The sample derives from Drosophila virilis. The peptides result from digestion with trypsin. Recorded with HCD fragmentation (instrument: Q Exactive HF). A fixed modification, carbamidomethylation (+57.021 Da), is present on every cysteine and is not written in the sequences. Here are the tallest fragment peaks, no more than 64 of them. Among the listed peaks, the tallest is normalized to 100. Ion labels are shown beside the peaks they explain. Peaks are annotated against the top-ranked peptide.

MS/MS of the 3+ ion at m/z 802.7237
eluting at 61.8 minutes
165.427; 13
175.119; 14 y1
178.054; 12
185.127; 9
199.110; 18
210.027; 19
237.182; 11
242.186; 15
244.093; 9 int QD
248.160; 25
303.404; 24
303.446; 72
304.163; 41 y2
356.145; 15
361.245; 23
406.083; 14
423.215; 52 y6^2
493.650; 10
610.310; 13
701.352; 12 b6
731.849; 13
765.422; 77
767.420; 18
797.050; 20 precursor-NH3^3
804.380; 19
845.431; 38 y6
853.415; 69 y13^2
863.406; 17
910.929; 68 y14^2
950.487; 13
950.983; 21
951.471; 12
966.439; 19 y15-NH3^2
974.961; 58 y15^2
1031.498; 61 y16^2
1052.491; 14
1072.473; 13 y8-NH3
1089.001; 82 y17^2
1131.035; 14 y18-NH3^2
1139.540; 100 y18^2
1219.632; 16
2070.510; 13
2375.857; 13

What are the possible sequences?
  KTDIQDVEQFLEDQRQEER, 99%

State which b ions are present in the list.
b6.

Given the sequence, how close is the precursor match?
With a calculated m/z of 802.7226, the error comes to +1.4 ppm.

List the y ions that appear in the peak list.
y1, y2, y6, y13, y14, y15, y16, y17 and y18.

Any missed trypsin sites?
2 skipped, after K1 and R15.